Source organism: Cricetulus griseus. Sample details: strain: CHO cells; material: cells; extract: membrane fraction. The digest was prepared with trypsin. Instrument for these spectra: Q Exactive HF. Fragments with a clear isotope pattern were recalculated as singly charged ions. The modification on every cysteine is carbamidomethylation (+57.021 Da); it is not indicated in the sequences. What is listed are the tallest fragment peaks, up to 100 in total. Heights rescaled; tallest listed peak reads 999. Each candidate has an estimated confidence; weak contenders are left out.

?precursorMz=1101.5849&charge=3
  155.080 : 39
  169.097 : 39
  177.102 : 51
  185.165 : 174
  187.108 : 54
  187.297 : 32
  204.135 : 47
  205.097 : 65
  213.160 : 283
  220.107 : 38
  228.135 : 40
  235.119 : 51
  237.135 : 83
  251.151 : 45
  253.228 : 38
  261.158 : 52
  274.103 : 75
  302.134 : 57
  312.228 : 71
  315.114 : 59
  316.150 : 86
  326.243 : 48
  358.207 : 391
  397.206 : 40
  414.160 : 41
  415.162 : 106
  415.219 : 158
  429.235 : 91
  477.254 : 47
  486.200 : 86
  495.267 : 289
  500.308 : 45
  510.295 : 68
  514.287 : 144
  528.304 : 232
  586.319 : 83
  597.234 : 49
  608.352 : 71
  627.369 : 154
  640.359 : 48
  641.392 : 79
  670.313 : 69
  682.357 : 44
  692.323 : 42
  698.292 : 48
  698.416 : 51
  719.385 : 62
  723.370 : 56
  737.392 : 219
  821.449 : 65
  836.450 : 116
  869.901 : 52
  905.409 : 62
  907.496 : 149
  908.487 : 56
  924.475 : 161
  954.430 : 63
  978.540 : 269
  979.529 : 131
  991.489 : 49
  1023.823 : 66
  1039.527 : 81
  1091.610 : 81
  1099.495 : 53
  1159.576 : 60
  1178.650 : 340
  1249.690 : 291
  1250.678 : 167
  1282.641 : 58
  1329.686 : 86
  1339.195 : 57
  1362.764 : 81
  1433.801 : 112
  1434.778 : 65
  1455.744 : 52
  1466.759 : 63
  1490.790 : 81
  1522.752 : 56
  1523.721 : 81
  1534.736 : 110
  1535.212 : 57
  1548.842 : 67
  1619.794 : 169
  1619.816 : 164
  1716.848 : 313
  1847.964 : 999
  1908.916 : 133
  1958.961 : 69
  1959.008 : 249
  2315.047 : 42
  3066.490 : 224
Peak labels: 204.135 y2, 261.158 y3, 358.207 y4, 495.267 y5, 608.352 y6, 737.392 y7, 836.450 y8, 907.496 y9, 978.540 y10, 1091.610 y11, 1178.650 y12, 1249.690 y13, 1362.764 y14, 1433.801 y15, 1548.842 y16, 1847.964 y19, 924.475 y19++, 213.160 b2, 312.228 b3, 514.287 b5, 627.369 b6, 1455.744 b15, 187.108 y2-NH3, 719.385 y7-H2O, 1959.008 y20-NH3, 979.529 y20-H2O++, 1329.686 y28-H2O++, 185.165 a2, 155.080 int(PG), 169.097 int(PA), 228.135 int(VQ), 235.119 int(HP), 251.151 int(LH), 274.103 int(TGD), 302.134 int(VSD), 316.150 int(SDI), 415.162 int(PAMD), 415.219 int(LVSD), 429.235 int(SDIL), 486.200 int(PAMDA)
Match: VLVSDILGSATGDVQPAMDAIASLAAVELHPGGK
Confidence: 99%
Could also be: nothing close
Modified residues: none; Theoretical neutral mass: 3301.7228 Da; Precursor error: +3.0 ppm; Neutral mass: 3301.733 Da; Specificity: one end was not made by the enzyme